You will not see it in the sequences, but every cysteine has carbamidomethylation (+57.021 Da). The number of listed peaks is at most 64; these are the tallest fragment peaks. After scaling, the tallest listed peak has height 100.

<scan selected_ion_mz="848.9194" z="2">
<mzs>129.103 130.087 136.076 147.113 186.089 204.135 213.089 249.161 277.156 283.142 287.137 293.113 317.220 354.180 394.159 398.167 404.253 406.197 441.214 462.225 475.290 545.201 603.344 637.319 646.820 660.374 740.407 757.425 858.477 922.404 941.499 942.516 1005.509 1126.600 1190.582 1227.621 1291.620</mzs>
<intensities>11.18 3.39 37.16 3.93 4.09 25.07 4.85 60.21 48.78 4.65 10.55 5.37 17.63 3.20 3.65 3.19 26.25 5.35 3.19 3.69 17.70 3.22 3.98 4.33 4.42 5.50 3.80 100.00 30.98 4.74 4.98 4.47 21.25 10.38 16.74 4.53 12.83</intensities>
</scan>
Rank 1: LYETGQM[Oxidation]TPGQASLGK
Match confidence: 0.99
Modified residues: oxidation on M7; Calculated monoisotopic mass: 1695.8138 Da; Error: +6.2 ppm; Backbone bonds with an ion: 13 of 15; Observed mass: 1695.824 Da
Fragment annotation: 129.103: y1-18, 130.087: y1-17, 136.076: imm(Y), 147.113: y1, 186.089: int. GQ, 204.135: y2, 249.161: a2, 277.156: b2, 283.142: int. PGQ, 287.137: int. TGQ, 293.113: int. YE, 317.220: y3, 354.180: int. PGQA, 404.253: y4, 406.197: b3, 441.214: int. PGQAS, 475.290: y5, 603.344: y6, 637.319: y13-18(2+), 660.374: y7, 740.407: y8-17, 757.425: y8, 858.477: y9, 922.404: b8-18, 1005.509: y10, 1190.582: y12, 1291.620: y13

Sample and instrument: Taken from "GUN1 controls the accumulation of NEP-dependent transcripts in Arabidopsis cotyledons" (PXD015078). Sampled organism(s): Arabidopsis thaliana. Recorded for this sample: strain: Col-0; genotype: wild type; material: seedlings (cotyledons); treatment: lincomycin; time: 6 days after sowing; extract: soluble protein fraction. Proteolysis was carried out with trypsin. Instrument: Q Exactive.